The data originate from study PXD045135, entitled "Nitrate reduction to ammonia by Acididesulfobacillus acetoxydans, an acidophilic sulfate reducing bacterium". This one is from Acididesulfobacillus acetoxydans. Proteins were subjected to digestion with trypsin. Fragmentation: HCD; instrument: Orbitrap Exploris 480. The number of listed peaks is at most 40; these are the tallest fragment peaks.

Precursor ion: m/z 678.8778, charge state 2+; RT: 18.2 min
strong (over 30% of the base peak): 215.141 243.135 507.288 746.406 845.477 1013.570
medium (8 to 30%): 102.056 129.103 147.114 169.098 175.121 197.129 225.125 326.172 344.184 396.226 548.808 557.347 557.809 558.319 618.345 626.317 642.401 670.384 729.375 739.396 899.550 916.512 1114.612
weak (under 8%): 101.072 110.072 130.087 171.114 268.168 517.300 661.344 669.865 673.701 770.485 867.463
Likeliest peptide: ELTPAVQTELQK
Estimated probability: 99%
Molecular formula: C59H101N15O21
Precursor error: +8.4 ppm
Bonds covered: 8 of 11
From protein: Endolytic murein transglycosylase (mltG, A0A8S0W3D7)
Organism: Acididesulfobacillus acetoxydans
Neutral mass: 1355.741 Da
Order taken from the database: E1-L2, E9-Q11
Fragment assignments: {"y(9)": 1013.570, "y(9)++": 507.288, "a(2)": 215.141, "b(2)": 243.135, "y(7)": 845.477, "y(6)": 746.406, "y(1)-H2O": 129.103, "b(3)-H2O": 326.172, "y(10)++": 557.809, "y(8)": 916.512, "int PA": 169.098, "y(10)": 1114.612, "y(5)": 618.345, "b(3)": 344.184, "y(1)": 147.114, "b(2)-H2O": 225.125, "y(6)-NH3": 729.375, "a(1)": 102.056, "y(10)-H2O++": 548.808, "b(7)": 739.396, "int PAVQTE": 626.317, "int PAVQ": 396.226, "int PAV": 268.168, "int AV": 171.114, "y(1)-NH3": 130.087, "y(4)": 517.300, "imm(Q)": 101.072, "precursor-H2O++": 669.865}